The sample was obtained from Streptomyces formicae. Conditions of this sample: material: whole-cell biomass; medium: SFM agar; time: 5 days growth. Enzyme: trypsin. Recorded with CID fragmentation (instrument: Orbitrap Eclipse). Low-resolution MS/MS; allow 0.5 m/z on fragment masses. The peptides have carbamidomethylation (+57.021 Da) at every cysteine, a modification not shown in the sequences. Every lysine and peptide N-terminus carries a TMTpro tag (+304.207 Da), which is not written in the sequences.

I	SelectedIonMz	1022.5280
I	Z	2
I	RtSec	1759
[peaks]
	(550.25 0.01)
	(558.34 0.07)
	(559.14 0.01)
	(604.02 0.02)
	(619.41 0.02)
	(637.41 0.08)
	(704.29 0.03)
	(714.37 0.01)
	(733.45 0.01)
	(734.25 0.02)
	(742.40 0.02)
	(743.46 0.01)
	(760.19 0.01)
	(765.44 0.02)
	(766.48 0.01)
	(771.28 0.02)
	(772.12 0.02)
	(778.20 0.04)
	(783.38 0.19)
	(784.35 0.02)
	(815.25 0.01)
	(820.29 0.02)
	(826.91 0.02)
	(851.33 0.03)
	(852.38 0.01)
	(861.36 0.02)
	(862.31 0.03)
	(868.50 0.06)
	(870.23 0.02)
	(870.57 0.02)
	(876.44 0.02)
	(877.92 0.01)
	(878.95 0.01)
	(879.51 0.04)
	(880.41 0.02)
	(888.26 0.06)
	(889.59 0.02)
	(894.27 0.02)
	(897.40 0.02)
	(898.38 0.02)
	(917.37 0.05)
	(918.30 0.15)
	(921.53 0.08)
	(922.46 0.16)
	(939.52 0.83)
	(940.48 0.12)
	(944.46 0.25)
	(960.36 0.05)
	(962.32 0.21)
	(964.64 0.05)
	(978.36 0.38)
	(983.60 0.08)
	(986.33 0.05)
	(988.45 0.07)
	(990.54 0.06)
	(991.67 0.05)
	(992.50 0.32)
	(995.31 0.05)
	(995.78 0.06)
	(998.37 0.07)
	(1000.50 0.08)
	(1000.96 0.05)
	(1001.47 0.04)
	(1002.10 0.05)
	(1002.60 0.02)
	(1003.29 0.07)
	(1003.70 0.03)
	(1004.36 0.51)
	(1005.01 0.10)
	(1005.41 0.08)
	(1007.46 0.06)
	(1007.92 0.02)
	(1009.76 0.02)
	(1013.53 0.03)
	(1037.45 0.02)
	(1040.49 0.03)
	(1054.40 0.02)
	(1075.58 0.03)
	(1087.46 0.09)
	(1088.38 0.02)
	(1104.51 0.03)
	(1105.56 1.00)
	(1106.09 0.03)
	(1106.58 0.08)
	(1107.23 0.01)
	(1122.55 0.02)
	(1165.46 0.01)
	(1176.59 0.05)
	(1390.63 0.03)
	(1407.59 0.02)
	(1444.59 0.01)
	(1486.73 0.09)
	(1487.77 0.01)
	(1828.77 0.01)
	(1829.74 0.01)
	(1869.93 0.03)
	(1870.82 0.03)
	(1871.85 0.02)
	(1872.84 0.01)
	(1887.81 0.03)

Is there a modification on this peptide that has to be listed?
None.

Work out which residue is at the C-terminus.
Arginine (R).

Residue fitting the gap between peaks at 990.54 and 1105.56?
Subtraction gives 115.02, which matches the residue mass of aspartate (D) (115.03).

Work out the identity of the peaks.
y5 558.34, b4 637.41, y6 714.37, b13-H2O²⁺ 783.38, y16²⁺ 826.91, y8 868.50, y9-H2O 921.53, y9-NH3 922.46, y9 939.52, y9+i 940.48, b7 990.54, prec-H2O²⁺ 1013.53, b8-H2O 1087.46, b8-H2O+i 1088.38, b8 1105.56, b9 1176.59, y13-NH3 1390.63, b12 1486.73, b12+i 1487.77, b16 1869.93, b16+i 1870.82

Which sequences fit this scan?
1. STGSPQQDAPGRPASQR, confident, 99%

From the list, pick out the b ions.
b4, b7, b8, b9, b12 and b16.